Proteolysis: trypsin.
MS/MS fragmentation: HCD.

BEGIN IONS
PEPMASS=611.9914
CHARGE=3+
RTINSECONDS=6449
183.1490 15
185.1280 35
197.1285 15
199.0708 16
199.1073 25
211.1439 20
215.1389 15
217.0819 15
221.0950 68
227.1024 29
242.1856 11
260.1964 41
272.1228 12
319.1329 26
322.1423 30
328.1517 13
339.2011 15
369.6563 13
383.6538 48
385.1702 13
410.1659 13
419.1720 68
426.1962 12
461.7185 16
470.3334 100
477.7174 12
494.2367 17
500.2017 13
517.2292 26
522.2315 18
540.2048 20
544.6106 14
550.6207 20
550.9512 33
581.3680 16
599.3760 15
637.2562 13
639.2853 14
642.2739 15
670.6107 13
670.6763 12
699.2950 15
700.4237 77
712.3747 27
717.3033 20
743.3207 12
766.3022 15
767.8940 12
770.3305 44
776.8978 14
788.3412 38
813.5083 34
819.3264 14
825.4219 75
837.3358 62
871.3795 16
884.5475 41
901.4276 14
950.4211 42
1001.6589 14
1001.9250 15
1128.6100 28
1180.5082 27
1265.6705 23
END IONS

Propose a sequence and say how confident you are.
1. ALPESAHDEAITEPLLK (0.99)

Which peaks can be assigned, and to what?
260.1964 y2 | 470.3334 y4 | 599.3760 y5 | 700.4237 y6 | 813.5083 y7 | 884.5475 y8 | 1128.6100 y10 | 1265.6705 y11 | 712.3747 y13^2 | 776.8978 y14^2 | 825.4219 y15^2 | 550.6207 y15^3 | 185.1280 b2 | 950.4211 b9 | 242.1856 y2-18 | 581.3680 y5-18 | 767.8940 y14-18^2 | 328.1517 internal-TEP | 385.1702 internal-PESA | 522.2315 internal-PESAH | 637.2562 internal-PESAHD | 550.9512 y15^3 13C
Likely co-fragmented peptide: GASETAEAAITAM (2+), giving 221.0950 y2 | 322.1423 y3 | 717.3033 b8 | 788.3412 b9 | 901.4276 b10